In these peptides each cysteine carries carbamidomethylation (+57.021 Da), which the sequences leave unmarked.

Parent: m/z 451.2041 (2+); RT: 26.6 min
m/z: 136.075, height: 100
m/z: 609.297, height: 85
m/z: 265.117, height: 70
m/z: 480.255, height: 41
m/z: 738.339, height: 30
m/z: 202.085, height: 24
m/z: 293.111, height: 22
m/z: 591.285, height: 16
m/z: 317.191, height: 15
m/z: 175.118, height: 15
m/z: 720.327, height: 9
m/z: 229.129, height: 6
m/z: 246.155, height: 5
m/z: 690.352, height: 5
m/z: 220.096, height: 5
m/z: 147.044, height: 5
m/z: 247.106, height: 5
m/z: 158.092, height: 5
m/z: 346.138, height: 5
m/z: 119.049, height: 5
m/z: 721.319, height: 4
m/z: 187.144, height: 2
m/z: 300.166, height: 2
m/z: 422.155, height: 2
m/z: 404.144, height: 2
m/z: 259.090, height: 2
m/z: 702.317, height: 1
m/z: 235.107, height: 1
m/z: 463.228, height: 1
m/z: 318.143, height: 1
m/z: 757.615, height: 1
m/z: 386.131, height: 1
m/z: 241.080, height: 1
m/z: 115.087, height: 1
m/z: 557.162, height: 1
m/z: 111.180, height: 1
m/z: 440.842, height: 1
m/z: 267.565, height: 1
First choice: YEEYAAR [0.99]
Formula: C40H56N10O14 | Theoretical neutral mass: 900.3977 Da | Bonds covered: 6 of 6 | Source protein: Ubiquitin-conjugating enzyme E2 S (UBE2S, Q16763) | Position in protein: 141-147 | Taxon: Homo sapiens | Observed mass: 900.394 Da
Interpreted peaks: 175.118 -> y1 | 246.155 -> y2 | 317.191 -> y3 | 480.255 -> y4 | 609.297 -> y5 | 738.339 -> y6 | 293.111 -> b2 | 422.155 -> b3 | 158.092 -> y1-NH3 | 229.129 -> y2-NH3 | 300.166 -> y3-NH3 | 463.228 -> y4-NH3 | 591.285 -> y5-H2O | 720.327 -> y6-H2O | 721.319 -> y6-NH3 | 404.144 -> b3-H2O | 265.117 -> a2 | 235.107 -> int(YA) | 241.080 -> int(EE-H2O) | 259.090 -> int(EE) | 136.075 -> Y immonium

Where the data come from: Sample organism: Homo sapiens. Peptide fragmentation: HCD.